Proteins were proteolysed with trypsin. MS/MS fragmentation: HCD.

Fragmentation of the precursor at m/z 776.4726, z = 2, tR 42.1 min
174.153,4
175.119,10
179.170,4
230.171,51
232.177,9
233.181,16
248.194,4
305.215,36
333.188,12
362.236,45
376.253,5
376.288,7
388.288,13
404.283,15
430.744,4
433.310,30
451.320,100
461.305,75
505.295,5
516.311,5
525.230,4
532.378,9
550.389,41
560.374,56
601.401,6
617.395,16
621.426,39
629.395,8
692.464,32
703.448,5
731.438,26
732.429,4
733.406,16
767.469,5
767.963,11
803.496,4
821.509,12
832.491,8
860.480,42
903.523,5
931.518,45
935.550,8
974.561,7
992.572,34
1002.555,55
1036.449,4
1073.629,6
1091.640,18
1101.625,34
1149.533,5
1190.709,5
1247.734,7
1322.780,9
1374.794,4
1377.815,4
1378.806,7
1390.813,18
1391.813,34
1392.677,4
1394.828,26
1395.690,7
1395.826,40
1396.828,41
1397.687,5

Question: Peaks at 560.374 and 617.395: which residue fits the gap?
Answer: It works out to 57.021, which fits glycine (G) (residue mass 57.021).

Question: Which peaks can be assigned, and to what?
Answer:
451.320,y1
461.305,b2
560.374,b3
1002.555,b8
931.518,b7
362.236,b1
860.480,b6
550.389,y2
621.426,y3
305.215,tag ion
1101.625,b9
992.572,y7
692.464,y4
433.310,a2
731.438,b5
1091.640,y8
617.395,b4
821.509,y5
767.963,p-NH3++
532.378,a3
832.491,a6
935.550,y6
974.561,y7-H2O
1073.629,y8-H2O
767.469,p-H2O++
903.523,a7
1190.709,y9
703.448,a5
803.496,y5-H2O

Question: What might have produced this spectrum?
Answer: [TMTpro]-GVVGNEAAVK[TMTpro]
Confidence: 99%
Other candidates: -

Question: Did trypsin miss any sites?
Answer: No.

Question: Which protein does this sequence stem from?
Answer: Translocation protein SEC63 homolog (SEC63, Q9UGP8, Homo sapiens), residues 554 to 563.